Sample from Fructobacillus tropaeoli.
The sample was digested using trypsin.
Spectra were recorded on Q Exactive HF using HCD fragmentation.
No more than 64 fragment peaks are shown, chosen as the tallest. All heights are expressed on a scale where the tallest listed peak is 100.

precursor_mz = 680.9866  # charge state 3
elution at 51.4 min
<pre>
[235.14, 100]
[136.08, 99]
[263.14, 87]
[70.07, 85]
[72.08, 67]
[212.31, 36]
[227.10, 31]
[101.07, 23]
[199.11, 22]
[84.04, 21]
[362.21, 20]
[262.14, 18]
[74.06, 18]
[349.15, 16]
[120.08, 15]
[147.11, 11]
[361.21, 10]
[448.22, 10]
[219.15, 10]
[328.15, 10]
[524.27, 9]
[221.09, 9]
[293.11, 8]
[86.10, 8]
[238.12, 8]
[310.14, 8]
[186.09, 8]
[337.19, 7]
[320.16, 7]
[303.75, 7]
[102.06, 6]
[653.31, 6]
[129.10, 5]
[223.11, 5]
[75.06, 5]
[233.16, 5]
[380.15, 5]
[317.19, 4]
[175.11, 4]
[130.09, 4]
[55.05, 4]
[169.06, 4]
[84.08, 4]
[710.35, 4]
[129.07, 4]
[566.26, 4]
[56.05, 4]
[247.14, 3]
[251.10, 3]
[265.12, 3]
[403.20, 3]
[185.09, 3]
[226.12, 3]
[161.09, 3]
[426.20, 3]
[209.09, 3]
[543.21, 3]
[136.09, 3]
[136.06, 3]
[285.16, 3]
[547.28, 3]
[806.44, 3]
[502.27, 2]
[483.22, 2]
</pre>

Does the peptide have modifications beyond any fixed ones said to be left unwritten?
No modifications to list.

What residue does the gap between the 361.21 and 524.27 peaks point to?
A residue mass of 163.06, that of tyrosine (Y), matches the observed gap of 163.06.

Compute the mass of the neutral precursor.
Subtract 1.00728 from the m/z and multiply the result by 3: 2039.938 Da.

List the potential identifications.
* VYVYGQPETTSYEYVDK - 0.99

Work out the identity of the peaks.
a2 at 235.14, immonium Y at 136.08, b2 at 263.14, immonium P at 70.07, immonium V at 72.08, int PE at 227.10, immonium Q at 101.07, int PE-CO at 199.11, immonium E-H2O at 84.04, b3 at 362.21, y2 at 262.14, y1^2 at 74.06, int YGQ at 349.15, y1 at 147.11, y3 at 361.21, int VYGQ at 448.22, int PET at 328.15, y4 at 524.27, int YG at 221.09, int YE at 293.11, int PET-H2O at 310.14, int GQ at 186.09, int VYG at 320.16, immonium E at 102.06, y5 at 653.31, y1-H2O at 129.10, int SY-CO at 223.11, int SYE at 380.15, y1-NH3 at 130.09, immonium K-NH3 at 84.08, b6 at 710.35, int SY at 251.10, int YE-CO at 265.12, int QP at 226.12, int YVY at 426.20, int PE-H2O at 209.09, int SYEY at 543.21, int YVYG at 483.22